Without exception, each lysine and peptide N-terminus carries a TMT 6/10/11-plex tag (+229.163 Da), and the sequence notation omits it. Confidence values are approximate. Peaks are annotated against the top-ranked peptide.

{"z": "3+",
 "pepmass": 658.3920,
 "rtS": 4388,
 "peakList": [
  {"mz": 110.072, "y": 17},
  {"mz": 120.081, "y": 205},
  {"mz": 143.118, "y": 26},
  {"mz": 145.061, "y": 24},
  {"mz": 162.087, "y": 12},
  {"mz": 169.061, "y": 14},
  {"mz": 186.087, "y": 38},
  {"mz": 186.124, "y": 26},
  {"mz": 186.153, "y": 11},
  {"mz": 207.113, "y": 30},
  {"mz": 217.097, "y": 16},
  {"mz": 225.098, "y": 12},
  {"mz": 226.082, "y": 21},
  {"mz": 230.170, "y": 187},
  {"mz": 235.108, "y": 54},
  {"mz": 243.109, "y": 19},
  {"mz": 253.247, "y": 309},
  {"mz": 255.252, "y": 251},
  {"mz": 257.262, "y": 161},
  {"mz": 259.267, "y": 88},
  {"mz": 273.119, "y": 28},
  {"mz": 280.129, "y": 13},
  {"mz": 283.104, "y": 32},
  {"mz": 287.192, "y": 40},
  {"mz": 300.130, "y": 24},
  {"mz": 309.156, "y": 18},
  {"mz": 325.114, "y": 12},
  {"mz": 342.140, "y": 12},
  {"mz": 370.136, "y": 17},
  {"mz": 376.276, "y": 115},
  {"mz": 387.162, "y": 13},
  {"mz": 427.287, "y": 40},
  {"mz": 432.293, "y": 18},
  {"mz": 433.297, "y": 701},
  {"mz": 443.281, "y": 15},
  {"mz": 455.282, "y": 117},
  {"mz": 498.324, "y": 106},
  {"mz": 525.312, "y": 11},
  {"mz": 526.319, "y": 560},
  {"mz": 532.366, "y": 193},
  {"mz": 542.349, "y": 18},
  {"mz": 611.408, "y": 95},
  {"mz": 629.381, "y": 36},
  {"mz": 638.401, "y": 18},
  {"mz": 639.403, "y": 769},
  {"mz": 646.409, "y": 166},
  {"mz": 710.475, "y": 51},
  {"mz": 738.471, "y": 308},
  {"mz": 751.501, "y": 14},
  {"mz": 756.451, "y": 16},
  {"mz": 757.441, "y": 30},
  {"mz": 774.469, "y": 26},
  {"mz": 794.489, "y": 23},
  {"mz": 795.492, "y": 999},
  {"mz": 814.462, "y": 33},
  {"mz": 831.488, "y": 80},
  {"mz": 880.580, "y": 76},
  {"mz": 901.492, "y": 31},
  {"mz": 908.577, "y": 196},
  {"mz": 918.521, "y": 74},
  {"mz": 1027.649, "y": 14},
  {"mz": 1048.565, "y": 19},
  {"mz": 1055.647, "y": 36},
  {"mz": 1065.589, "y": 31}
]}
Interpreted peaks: 376.28 [y1], 433.30 [y2], 532.37 [y3], 646.41 [y4], 774.47 [y5], 831.49 [y6], 918.52 [y7], 1065.59 [y8], 287.19 [b1], 455.28 [b3], 526.32 [b4], 639.40 [b5], 738.47 [b6], 795.49 [b7], 908.58 [b8], 1055.65 [b9], 629.38 [y4-NH3], 757.44 [y5-NH3], 814.46 [y6-NH3], 901.49 [y7-NH3], 1048.57 [y8-NH3], 427.29 [a3], 498.32 [a4], 611.41 [a5], 710.48 [a6], 880.58 [a8], 1027.65 [a9], 145.06 [internal SG], 186.09 [internal GQ], 207.11 [internal FS-CO], 217.10 [internal FS-H2O], 235.11 [internal FS], 243.11 [internal QN], 273.12 [internal SGQ], 300.13 [internal GQN], 387.16 [internal SGQN], 120.08 [F immonium], 230.17 [whole tag]
Candidate peptides:
#1 GPAALVGIFSGQNVGK	65%
#2 GPAALVGLFSGQNVGK	35%
Precursor neutral mass: 1972.154 Da

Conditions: Sample source (organism): Lathyrus oleraceus subsp. oleraceus. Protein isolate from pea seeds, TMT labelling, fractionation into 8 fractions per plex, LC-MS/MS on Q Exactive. The protease used was trypsin. Instrument: Q Exactive.